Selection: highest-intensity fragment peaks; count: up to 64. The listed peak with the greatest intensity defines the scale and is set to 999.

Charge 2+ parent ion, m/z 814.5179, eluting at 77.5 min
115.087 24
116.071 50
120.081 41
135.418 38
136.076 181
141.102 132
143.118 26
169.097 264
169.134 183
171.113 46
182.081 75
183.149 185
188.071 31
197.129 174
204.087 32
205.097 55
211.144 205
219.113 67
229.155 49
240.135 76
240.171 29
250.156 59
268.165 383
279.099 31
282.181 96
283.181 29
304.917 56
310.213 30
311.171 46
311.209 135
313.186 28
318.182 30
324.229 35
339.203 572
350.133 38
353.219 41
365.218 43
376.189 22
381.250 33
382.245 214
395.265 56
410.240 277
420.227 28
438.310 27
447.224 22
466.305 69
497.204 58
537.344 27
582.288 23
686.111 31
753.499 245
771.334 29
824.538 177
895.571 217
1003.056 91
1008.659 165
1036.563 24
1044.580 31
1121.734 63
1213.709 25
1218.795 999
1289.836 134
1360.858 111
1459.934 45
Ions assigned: 753.50 (y7) | 824.54 (y8 +A) | 895.57 (y9 +A) | 1008.66 (y10 +L) | 1121.73 (y11 +I) | 1218.80 (y12 +P) | 1289.84 (y13 +A) | 1360.86 (y14 +A) | 1459.93 (y15 +V) | 169.10 (b2 +AP) | 268.17 (b3 +V) | 339.20 (b4 +A) | 410.24 (b5 +A) | 250.16 (b3-H2O) | 141.10 (a2) | 240.17 (a3) | 311.21 (a4) | 382.25 (a5) | 143.12 (internal VA-CO) | 169.13 (internal PV-CO) | 171.11 (internal VA) | 183.15 (internal PI-CO) | 197.13 (internal PV) | 211.14 (internal PI) | 240.14 (internal AAP) | 282.18 (internal API) | 311.17 (internal AAPA) | 324.23 (internal PIL) | 353.22 (internal AAPI) | 395.27 (internal APIL) | 466.31 (internal PILAA)
Top candidate: APVAAPILAAPAARLLL - 0.99
Mods: none; Elemental formula: C77H134N20O18; Monoisotopic mass: 1627.0185 Da; Bond coverage: 9 of 16; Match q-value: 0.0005; Protein: Uncharacterized protein (HERILL_LOCUS5691, A0A7R8ULH2); Measured neutral mass: 1627.021 Da; Order not fixed by the main ion series: A1-P2, P11-L17

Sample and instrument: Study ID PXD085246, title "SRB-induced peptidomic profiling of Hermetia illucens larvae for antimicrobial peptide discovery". The biological source of the sample is Hermetia illucens. Sample details: material: whole larvae; time: fifth-instar larvae, 24 h after challenge; treatment: untreated control; extract: 8 M urea lysate, ultrafiltration filtrate (peptides). Enzyme field: none; sample not digested. Recorded with HCD fragmentation (instrument: Q Exactive HF-X).